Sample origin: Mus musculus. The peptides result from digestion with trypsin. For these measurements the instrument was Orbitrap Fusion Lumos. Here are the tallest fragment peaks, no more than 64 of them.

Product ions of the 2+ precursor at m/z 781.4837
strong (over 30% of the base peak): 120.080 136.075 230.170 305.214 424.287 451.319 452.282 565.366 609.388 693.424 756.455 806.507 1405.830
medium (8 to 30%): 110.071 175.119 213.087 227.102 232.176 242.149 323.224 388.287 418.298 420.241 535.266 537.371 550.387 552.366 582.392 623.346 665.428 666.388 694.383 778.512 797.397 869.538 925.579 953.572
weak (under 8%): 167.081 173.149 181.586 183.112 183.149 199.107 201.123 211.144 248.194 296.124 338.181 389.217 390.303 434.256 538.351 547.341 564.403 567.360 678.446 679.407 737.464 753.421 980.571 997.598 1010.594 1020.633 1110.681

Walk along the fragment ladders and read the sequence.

At charge 2+, a precursor m/z of 781.4837 gives a neutral mass of 1560.953 Da.

From the C-terminus, the y series, with water plus one proton (19.018) as its origin:
y1 451.319: +432.301 = K(+304.21)
y2 552.366: +101.047 = T
y3 609.388: +57.022 = G
y4 756.455: +147.067 = F
y5 869.538: +113.083 = L/I
y6 997.598: +128.060 = Q
y7 1110.681: +113.083 = L/I
Intact peptide (MH+) less the final y ion: 451.28 = F with the terminal +304.21

Start at 1.007 (a proton) and follow the b series from the N-terminus:
b1 452.282: +451.275 = F with the terminal +304.21
b2 565.366: +113.084 = L/I
b3 693.424: +128.058 = Q
b4 806.507: +113.083 = L/I
b5 953.572: +147.065 = F
b6 1010.594: +57.022 = G
From the last b ion up to MH+ less water: 533.36 = a gap, perhaps K(+304.21) + T

This spectrum was matched to [+304.2071]-FLQLFGTK[+304.2071], which has a computed mass of 1560.952 Da. The ladders do not distinguish L from I.

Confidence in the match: high
Fragment ions:
| m/z | ion |
|---|---|
| 452.282 | b_1+ |
| 451.319 | y_1+ |
| 693.424 | b_3+ |
| 565.366 | b_2+ |
| 305.214 | cleaved tag |
| 806.507 | b_4+ |
| 609.388 | y_3+ |
| 424.287 | a_1+ |
| 120.080 | imm(F) |
| 756.455 | y_4+ |
| 869.538 | y_5+ |
| 953.572 | b_5+ |
| 665.428 | a_3+ |
| 552.366 | y_2+ |
| 778.512 | a_4+ |
| 537.371 | a_2+ |
| 242.149 | int(LQ) |
| 925.579 | a_5+ |
| 997.598 | y_6+ |
| 1110.681 | y_7+ |
| 389.217 | int(QLF) |
| 1010.594 | b_6+ |
| 980.571 | y_6-NH3+ |